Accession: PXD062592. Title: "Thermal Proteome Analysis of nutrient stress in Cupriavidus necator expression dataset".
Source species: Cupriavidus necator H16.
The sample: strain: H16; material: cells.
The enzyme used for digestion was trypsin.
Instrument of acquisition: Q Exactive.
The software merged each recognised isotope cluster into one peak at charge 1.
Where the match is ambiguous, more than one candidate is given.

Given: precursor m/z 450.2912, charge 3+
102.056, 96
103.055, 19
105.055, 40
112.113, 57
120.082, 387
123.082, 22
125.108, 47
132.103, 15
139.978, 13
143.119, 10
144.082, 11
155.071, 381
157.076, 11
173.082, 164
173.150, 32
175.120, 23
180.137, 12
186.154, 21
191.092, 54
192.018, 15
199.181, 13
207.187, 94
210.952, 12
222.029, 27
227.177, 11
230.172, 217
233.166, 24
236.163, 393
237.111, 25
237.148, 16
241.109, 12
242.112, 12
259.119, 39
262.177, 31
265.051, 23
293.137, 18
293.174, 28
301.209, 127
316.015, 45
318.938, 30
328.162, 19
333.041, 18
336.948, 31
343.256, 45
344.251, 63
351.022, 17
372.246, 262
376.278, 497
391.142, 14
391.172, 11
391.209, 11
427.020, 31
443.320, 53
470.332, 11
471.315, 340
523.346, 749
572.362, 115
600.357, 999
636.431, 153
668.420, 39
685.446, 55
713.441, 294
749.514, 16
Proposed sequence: (+229.16)-AAVELLFK(+229.16), 99%
Modified residues: a TMT 6/10/11-plex tag on the N-terminus and a TMT 6/10/11-plex tag on K8
Elemental formula: C59[13C]8H111N11[15N]2O15
Calculated mass: 1347.8532 Da
Precursor mass error: -1.0 ppm
Share of listed intensity explained: 69%
Bonds covered: 7 of 7
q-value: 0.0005
Protein: Large ribosomal subunit protein uL23 (rplW, Q0K621)
Protein positions: 49-56
Organism: Cupriavidus necator
Neutral mass: 1347.852 Da
Explained peaks: Imm-E (102.056); Imm-F (120.082); internal LL-CO (199.181); internal LL (227.177); intact tag (230.172); y2 2+ (262.177); b1 (301.209); a2 (344.251); b2 (372.246); y1 (376.278); a3 (443.320); b3 (471.315); y2 (523.346); a4 (572.362); b4 (600.357); y3 (636.431); a5 (685.446); b5 (713.441); y4 (749.514)